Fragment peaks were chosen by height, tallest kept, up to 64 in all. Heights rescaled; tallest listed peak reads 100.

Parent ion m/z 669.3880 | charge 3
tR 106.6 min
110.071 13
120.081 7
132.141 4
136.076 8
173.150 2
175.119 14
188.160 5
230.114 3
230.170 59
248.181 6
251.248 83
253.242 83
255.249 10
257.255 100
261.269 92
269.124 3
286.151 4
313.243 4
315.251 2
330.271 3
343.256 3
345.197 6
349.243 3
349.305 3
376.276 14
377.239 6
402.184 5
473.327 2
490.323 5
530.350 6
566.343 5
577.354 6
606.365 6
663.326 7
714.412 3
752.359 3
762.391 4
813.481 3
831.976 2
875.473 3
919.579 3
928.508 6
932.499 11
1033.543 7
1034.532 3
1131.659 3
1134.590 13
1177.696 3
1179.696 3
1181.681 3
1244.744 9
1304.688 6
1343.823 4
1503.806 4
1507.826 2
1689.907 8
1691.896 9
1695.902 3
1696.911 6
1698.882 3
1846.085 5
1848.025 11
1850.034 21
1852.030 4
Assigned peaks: 175.119 y1 +R, 663.326 y5, 762.391 y6 +V, 875.473 y7 +L, 932.499 y8 +G, 1033.543 y9 +T, 1134.590 y10 +T, 1304.688 y12 +GI, 345.197 b1 +[TMT6plex]-D, 1131.659 b7, 566.343 b7²⁺, 1244.744 b8 +L, 1343.823 b9 +V, 286.151 y2-NH3, 230.170 cleaved tag
Best hit: [TMT6plex]-DK[TMT6plex]GITTGLVTQMQR [high, 90%]
PTMs: a TMT 6/10/11-plex tag on the N-terminus and a TMT 6/10/11-plex tag on K2
Monoisotopic mass: 2005.1396 Da
Error: +1.3 ppm
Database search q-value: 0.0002
Taxon: Mytilus galloprovincialis

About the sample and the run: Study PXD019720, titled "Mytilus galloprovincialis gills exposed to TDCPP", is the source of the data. Species of origin: Mytilus galloprovincialis. Experimental condition: run type: fraction series; material: gills; mixed conditions: control, solvent control (acetone) and TDCPP 10 µg/L at 7 and 28 days; extract: high pH reversed-phase peptide fraction; fraction: fraction 7. Digested with trypsin. The spectra were recorded on LTQ Orbitrap Elite.